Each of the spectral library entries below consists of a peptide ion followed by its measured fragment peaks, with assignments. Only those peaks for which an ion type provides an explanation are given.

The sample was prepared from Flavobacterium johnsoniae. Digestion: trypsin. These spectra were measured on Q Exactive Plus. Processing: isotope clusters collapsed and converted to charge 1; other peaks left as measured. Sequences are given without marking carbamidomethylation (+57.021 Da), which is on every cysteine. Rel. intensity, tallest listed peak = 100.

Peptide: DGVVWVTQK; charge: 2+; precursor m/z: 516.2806
72.081 [100%] (imm. V)
74.061 [4%] (imm. T)
84.045 [2%] (imm. Q-NH3)
84.081 [24%] (imm. K-NH3)
88.040 [7%] (a1)
101.071 [11%] (imm. Q)
129.102 [38%] (y1-H2O)
130.086 [7%] (y1-NH3)
145.061 [2%] (a2)
147.113 [21%] (y1)
159.091 [4%] (imm. W)
173.056 [12%] (b2)
230.113 [11%] (TQ internal)
244.129 [14%] (a3)
257.161 [5%] (y2-H2O)
258.142 [3%] (y2-NH3)
272.124 [51%] (b3)
275.170 [6%] (y2)
286.155 [15%] (VW internal)
371.191 [4%] (b4)
376.219 [36%] (y3)
385.221 [3%] (VVW internal)
475.286 [17%] (y4)
661.366 [61%] (y5)
760.434 [52%] (y6)
ID confidence: 0.99